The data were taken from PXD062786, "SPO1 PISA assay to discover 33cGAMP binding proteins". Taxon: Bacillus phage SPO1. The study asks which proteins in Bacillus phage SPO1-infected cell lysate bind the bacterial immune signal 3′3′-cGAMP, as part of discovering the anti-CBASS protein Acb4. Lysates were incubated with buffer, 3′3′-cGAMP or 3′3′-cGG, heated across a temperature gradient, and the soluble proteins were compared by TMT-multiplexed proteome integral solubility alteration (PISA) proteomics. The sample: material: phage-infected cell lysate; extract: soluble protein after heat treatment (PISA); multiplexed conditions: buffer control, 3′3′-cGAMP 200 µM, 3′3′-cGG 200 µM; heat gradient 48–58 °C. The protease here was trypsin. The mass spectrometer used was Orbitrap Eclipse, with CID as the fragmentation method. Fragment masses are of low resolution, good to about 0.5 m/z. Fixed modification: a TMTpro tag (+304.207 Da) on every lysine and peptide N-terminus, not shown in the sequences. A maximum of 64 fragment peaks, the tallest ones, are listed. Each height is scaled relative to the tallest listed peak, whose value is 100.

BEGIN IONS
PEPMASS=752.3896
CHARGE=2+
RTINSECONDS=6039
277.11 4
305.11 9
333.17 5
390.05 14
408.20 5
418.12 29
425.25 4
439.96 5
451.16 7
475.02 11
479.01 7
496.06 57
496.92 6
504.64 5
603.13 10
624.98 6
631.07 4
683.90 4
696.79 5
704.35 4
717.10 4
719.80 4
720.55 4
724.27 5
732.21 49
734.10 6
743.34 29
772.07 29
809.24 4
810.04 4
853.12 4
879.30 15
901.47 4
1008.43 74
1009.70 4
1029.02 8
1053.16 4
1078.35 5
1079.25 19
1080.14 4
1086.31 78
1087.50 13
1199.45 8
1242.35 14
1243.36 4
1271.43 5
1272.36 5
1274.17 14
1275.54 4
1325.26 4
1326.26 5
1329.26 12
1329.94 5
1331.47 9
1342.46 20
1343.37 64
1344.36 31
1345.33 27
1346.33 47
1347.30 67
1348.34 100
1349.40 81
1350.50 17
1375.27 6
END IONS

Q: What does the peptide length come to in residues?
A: 10 residues in total.

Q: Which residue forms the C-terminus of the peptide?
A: Arginine, symbol R.

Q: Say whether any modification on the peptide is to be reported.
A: No reportable modification.

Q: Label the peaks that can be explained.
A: 425.25 is y3 +YSR, 496.06 is y4 +A, 624.98 is y5 +E, 772.07 is y6 +F, 451.16 is y7++ +E, 1086.31 is y9 +GQ, 418.12 is b1 +L, 475.02 is b2 +G, 603.13 is b3 +Q, 732.21 is b4 +E, 879.30 is b5 +F, 1008.43 is b6 +E, 1079.25 is b7 +A, 1242.35 is b8 +Y, 1329.26 is b9 +S, 479.01 is y4-NH3, 390.05 is a1, 704.35 is a4, 743.34 is prec-H2O++, 496.92 is y4 M+1, 1080.14 is b7 M+1, 1087.50 is y9 M+1, 1243.36 is b8 M+1

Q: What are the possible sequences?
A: LGQEFEAYSR (prob. 99%)

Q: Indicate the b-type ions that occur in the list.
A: b1, b2, b3, b4, b5, b6, b7, b8 and b9.